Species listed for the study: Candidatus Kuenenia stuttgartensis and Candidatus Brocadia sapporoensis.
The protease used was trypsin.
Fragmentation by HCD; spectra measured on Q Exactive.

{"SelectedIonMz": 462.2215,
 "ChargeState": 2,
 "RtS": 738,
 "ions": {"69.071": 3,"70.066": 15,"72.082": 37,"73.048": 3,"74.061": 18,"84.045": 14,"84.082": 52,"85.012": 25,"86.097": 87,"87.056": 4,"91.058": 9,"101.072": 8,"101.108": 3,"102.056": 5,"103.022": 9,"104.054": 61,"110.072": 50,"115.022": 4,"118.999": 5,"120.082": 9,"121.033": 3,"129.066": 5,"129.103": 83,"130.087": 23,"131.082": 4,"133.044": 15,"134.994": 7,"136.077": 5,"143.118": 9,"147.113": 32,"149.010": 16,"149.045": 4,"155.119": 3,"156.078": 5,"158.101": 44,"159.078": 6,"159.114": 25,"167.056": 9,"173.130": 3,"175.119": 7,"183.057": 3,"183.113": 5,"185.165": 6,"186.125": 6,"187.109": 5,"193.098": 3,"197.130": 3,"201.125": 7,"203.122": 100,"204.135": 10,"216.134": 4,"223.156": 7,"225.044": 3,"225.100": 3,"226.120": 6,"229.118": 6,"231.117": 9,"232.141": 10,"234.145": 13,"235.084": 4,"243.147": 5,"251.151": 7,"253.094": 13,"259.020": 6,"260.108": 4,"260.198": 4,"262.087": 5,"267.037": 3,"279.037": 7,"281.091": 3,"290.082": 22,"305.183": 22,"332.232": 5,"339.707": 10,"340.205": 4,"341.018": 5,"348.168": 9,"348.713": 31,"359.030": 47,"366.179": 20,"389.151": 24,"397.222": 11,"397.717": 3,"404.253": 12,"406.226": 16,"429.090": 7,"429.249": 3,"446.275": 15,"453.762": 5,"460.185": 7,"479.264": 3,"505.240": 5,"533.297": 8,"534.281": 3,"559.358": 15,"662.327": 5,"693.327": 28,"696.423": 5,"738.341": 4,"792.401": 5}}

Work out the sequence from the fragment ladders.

Precursor m/z 462.2215 at 2+ works out to 922.428 Da neutral mass.

y ions read from the C-terminal end; the starting point is water plus a proton (19.018):
y1 147.113: +128.095 = K
y2 234.145: +87.032 = S
y3 305.183: +71.038 = A
y4 404.253: +99.070 = V
y5 533.297: +129.044 = E
y6 693.327: +160.030 = C(+57.02)
y7 792.401: +99.074 = V
The last y ion falls 131.03 short of MH+, which corresponds to M

This spectrum was matched to MVC(+57.02)EVASK, which has a computed mass of 922.425 Da.

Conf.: 99%
Marked peaks: 72.082 = imm V; 84.045 = imm E-H2O; 84.082 = imm K-NH3; 101.108 = imm K; 102.056 = imm E; 104.054 = imm M; 129.103 = y1-H2O+; 130.087 = y1-NH3+; 133.044 = imm C(cam); 147.113 = y1+; 203.122 = a2+; 216.134 = y2-H2O+; 231.117 = b2+; 234.145 = y2+; 305.183 = y3+; 389.151 = internal-VC(+57.02)E; 404.253 = y4+; 460.185 = internal-C(+57.02)EVA; 533.297 = y5+; 693.327 = y6+; 792.401 = y7+